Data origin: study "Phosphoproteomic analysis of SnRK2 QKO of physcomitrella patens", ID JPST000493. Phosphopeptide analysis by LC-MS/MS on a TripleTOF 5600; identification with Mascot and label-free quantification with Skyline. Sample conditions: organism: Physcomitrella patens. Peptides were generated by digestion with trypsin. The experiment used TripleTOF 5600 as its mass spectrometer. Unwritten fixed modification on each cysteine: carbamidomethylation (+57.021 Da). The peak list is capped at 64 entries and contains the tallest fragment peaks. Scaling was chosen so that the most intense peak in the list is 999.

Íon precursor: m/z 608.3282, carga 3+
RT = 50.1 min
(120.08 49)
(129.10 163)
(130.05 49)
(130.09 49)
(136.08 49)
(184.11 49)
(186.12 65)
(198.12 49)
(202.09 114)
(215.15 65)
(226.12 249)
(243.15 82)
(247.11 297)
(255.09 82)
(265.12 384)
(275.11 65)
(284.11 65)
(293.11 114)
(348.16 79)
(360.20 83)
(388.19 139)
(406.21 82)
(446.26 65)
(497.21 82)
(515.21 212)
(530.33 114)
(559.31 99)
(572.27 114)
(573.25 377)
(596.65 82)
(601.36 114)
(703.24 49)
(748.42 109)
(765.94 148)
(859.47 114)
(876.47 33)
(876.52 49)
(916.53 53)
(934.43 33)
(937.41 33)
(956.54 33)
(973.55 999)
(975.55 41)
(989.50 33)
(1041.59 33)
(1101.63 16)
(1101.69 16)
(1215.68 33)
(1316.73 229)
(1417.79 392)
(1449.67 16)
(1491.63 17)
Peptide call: EYLTTNKPQFAEIIR
P(correct): 0.99
Alternatives: none in contention
Modified residues: none
Elemental formula: C83H131N21O25
Calculated monoisotopic mass: 1821.9625 Da
Precursor error: +0.1 ppm
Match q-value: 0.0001
Peaks accounted for:
y8	973.55
y12	1417.79
a2	265.12
internal PQ	226.12
y11	1316.73
y13²⁺	765.94
b3-H2O	388.19
y4	530.33
y5	601.36
y7-NH3	859.47
y6	748.42
internal NK	243.15
internal FAE	348.16
internal NK-CO	215.15
imm F	120.08
imm Y	136.08
internal PQ-CO	198.12
y10	1215.68
y9	1101.63